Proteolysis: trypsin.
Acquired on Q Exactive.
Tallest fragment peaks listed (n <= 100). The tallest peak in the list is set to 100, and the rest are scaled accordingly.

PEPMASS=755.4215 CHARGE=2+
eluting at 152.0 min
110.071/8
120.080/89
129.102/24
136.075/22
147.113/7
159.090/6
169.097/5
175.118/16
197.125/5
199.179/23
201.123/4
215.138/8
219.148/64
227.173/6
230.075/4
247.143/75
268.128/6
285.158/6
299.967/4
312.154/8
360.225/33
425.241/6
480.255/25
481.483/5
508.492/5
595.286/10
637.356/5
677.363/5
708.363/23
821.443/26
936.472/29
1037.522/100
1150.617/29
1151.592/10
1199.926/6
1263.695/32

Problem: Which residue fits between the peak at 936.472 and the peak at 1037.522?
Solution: For a gap of 101.050, the match is threonine (T), with residue mass 101.048.

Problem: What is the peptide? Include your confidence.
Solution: FVLITDILDTFGR
Probability correct: 99%
Competing matches: -

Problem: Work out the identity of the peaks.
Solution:
- imm F, 120.080
- y1, 175.118
- int. LI-28, 199.179
- int. IT, 215.138
- a2, 219.148
- int. LI, 227.173
- b2, 247.143
- b3, 360.225
- y4, 480.255
- y5, 595.286
- y6, 708.363
- y7, 821.443
- y8, 936.472
- y9, 1037.522
- y10, 1150.617
- y11, 1263.695